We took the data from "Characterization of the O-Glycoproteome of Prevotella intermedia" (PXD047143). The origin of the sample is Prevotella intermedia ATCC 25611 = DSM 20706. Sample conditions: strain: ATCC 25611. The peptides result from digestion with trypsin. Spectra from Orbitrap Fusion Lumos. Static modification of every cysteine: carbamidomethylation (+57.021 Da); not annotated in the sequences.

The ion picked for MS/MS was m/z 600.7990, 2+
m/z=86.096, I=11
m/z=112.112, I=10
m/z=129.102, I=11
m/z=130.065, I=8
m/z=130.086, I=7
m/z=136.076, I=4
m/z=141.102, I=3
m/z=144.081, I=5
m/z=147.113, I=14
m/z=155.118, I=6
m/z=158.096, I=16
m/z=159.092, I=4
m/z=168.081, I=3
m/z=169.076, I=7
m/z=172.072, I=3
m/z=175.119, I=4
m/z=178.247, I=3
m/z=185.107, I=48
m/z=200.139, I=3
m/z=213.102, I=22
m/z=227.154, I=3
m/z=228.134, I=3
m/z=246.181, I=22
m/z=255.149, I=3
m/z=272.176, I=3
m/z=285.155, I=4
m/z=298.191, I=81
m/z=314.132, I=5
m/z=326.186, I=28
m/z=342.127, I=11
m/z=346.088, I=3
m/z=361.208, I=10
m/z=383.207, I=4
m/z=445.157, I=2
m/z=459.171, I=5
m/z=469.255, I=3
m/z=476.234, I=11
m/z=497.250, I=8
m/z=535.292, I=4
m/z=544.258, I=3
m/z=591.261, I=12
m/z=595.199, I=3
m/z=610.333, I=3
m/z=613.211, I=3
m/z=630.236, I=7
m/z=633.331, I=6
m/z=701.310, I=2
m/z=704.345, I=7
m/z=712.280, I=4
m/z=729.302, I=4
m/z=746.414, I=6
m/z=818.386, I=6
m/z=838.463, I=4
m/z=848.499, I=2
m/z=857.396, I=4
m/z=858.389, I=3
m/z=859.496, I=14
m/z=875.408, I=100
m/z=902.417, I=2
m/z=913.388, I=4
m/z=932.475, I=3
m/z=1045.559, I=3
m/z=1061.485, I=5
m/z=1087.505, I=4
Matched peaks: 86.096 immonium L/I, 112.112 a(1), 129.102 y(1)-H2O, 130.086 y(1)-NH3, 147.113 y(1), 159.092 immonium W, 172.072 internal GN, 200.139 internal NI-CO, 228.134 internal NI, 246.181 y(2), 285.155 internal GNI, 298.191 a(2), 326.186 b(2), 346.088 internal DDD, 361.208 y(3), 383.207 b(3), 445.157 internal DDDV, 459.171 internal IDDD, 469.255 a(4), 476.234 y(4), 497.250 b(4), 591.261 y(5), 610.333 b(5), 704.345 y(6), 818.386 y(7), 857.396 y(8)-H2O, 858.389 y(8)-NH3, 875.408 y(8), 1061.485 y(9)
Proposed sequence: (+26)-IWGNIDDDVK
Match confidence: weak, 55%